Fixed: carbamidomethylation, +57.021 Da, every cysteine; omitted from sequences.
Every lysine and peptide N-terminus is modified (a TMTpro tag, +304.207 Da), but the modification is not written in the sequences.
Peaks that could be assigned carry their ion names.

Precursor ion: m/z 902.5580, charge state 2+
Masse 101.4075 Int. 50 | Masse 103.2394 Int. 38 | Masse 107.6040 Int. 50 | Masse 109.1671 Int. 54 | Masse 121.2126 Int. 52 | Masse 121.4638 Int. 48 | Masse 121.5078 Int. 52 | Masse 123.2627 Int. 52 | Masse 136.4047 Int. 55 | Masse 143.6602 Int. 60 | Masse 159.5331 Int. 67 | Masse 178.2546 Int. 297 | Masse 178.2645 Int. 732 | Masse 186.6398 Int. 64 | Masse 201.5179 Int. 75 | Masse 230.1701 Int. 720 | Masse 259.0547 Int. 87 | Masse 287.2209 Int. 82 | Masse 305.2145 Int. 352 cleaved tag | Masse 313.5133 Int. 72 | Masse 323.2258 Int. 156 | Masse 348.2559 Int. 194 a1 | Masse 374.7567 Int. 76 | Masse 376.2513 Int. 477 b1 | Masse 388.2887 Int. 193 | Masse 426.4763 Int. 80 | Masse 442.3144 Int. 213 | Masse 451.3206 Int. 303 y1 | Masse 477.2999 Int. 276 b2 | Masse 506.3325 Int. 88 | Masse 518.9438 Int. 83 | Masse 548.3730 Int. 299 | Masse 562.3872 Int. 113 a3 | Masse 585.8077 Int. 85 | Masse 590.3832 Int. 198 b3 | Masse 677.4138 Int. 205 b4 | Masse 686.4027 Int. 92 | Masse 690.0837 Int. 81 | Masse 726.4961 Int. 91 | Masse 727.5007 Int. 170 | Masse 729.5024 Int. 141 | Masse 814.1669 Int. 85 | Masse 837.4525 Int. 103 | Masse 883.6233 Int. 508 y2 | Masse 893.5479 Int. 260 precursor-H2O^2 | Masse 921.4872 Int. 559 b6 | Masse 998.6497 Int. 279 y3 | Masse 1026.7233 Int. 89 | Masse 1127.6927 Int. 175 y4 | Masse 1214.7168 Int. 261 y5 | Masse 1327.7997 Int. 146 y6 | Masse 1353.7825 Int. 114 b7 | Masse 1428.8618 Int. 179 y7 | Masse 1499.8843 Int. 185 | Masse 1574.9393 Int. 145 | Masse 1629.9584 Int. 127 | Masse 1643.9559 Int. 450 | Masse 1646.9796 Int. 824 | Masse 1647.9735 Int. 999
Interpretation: ATLSEDKK
Confidence: firm
PTMs: only the fixed ones | Chemical formula: C61[13C]21H141N13[15N]6O24 | Share of listed intensity explained: 38% | Bond coverage: 7 of 7 | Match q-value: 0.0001 | Order not fixed by the main ion series: none

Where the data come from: Sample: Mus musculus. Sample conditions: material: heart. The digest was prepared with trypsin. The spectra come from Orbitrap Fusion Lumos, and fragmentation was by HCD.